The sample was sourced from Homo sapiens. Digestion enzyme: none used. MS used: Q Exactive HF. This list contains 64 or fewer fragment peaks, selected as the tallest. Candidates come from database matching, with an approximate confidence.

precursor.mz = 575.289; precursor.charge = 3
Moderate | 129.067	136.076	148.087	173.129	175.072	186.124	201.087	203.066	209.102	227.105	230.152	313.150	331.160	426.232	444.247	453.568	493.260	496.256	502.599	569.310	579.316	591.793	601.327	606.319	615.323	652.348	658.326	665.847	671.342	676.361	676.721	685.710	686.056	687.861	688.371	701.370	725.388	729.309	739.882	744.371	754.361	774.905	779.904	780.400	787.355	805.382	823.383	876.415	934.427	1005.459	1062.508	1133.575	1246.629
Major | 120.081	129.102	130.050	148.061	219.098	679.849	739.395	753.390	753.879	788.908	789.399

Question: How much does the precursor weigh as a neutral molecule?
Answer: First m/z − 1.00728, then × 3: 1722.845 Da.

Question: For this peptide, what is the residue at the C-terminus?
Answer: Residue: glutamate (E).

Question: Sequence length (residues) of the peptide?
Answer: Residue count: 15.

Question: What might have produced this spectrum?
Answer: SDKLKEAETRAEFAE (prob. 0.99)

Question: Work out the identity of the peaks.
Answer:
* 148.06 = y1
* 219.10 = y2
* 823.38 = y7
* 203.07 = b2
* 331.16 = b3
* 444.25 = b4
* 701.37 = b6
* 615.32 = b11^2
* 679.85 = b12^2
* 753.39 = b13^2
* 788.91 = b14^2
* 130.05 = y1-H2O
* 201.09 = y2-H2O
* 805.38 = y7-H2O
* 934.43 = y8-H2O
* 1005.46 = y9-H2O
* 313.15 = b3-H2O
* 426.23 = b4-H2O
* 606.32 = b11-H2O^2
* 671.34 = b12-NH3^2
* 744.37 = b13-H2O^2
* 779.90 = b14-H2O^2
* 780.40 = b14-NH3^2
* 175.07 = a2
* 120.08 = imm F

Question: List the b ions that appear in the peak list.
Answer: b2, b3, b4, b6, b11, b12, b13 and b14.